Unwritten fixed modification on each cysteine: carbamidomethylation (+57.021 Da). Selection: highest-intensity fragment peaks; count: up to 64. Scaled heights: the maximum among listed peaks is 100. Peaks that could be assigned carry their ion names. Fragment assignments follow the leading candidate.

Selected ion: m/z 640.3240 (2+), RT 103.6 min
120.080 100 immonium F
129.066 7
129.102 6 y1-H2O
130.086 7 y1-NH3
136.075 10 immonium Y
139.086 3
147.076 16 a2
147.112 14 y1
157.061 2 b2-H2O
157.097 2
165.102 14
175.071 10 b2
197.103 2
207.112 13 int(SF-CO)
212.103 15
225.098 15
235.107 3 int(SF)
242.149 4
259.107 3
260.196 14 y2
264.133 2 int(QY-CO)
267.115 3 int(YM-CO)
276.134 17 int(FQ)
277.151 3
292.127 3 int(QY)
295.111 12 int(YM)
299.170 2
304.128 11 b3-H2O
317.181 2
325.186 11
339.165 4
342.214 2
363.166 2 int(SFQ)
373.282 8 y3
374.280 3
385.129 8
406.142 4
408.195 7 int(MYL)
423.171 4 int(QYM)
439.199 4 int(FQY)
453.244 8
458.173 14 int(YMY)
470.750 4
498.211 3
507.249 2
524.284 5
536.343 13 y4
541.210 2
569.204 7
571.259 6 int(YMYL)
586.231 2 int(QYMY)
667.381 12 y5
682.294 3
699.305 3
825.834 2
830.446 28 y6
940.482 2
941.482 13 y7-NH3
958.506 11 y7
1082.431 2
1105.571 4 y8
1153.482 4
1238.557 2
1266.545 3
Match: SSFQYMYLLK
Match probability: 0.99
Modifications: none | Formula: C61H90N12O16S | Mass error: +1.3 ppm | Intensity explained: 71% | Bonds covered: 8 of 9 | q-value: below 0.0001 | Neutral mass: 1278.633 Da | Cleavage: one end was not made by the enzyme | Order not fixed by the main ion series: none

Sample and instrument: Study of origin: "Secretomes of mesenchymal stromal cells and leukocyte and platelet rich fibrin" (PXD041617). Derived from Homo sapiens. Experimental condition: material: L-PRF conditioned medium; extract: conditioned medium, 3 kDa ultrafiltration. Digested with trypsin. Recorded with HCD fragmentation (instrument: LTQ Orbitrap Elite).